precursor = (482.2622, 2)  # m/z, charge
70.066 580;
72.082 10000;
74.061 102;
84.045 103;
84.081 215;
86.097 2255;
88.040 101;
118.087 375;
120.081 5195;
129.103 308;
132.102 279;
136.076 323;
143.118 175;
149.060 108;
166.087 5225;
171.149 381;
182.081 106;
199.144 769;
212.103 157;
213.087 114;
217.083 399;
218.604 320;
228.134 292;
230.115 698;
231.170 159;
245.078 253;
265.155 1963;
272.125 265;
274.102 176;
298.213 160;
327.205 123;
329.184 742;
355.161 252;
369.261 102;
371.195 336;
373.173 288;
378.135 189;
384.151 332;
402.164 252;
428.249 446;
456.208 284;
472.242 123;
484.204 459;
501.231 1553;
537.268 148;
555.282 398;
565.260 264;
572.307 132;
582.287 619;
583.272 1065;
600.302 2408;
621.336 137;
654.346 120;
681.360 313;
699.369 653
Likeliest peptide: VGDTQVVVF
Estimated probability: 0.99
Alternatives: -
Mass error: +2.6 ppm | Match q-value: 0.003 | Organism: Homo sapiens
Ions assigned: {"72.08": "immonium V", "166.09": "y1", "120.08": "immonium F", "600.30": "b6", "265.16": "y2", "501.23": "b5", "583.27": "b6-17", "199.14": "int(VV)", "329.18": "int(TQV)", "230.12": "int(TQ)", "699.37": "b7", "582.29": "b6-18", "484.20": "b5-17", "428.25": "int(TQVV)", "217.08": "int(DT)", "171.15": "int(VV-28)", "681.36": "b7-18", "129.10": "a2", "228.13": "int(QV)", "373.17": "b4", "272.13": "b3", "402.16": "int(GDTQ)", "355.16": "b4-18", "274.10": "int(GDT)", "298.21": "int(VVV)", "212.10": "int(TQ-18)", "572.31": "a6", "327.21": "int(QVV)", "84.05": "immonium Q-17", "74.06": "immonium T", "88.04": "immonium D"}

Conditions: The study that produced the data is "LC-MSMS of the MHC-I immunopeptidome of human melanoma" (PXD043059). Sample source (organism): Homo sapiens. Sample conditions: extract: MHC class I immunoprecipitated peptides. No protease digestion was performed before the peptides were measured. Data acquired on orbitrap.